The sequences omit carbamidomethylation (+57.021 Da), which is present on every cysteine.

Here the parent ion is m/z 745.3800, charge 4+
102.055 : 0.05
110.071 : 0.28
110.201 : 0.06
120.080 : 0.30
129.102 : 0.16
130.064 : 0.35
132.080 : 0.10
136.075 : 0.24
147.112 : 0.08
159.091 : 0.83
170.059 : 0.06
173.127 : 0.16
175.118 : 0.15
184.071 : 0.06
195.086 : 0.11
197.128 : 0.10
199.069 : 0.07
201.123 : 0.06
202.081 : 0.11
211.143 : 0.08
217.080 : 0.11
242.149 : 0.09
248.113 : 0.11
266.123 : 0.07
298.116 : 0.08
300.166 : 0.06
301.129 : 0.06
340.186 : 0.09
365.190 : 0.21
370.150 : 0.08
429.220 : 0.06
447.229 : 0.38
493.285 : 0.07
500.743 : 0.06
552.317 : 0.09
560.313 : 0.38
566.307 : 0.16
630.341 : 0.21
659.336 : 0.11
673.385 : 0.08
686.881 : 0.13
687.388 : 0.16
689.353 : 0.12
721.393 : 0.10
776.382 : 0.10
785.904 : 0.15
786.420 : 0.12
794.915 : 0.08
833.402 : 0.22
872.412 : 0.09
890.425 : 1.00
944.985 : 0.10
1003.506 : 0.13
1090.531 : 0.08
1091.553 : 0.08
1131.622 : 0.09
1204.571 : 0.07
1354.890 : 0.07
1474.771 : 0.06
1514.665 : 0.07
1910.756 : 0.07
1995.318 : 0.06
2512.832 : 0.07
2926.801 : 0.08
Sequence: no reliable match
Precursor neutral mass: 2977.491 Da

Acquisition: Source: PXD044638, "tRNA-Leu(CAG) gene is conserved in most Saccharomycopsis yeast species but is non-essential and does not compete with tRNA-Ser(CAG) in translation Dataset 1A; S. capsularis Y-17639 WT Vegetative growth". The sample was sourced from Saccharomycopsis capsularis. Protease: trypsin. Instrument: Q Exactive, HCD.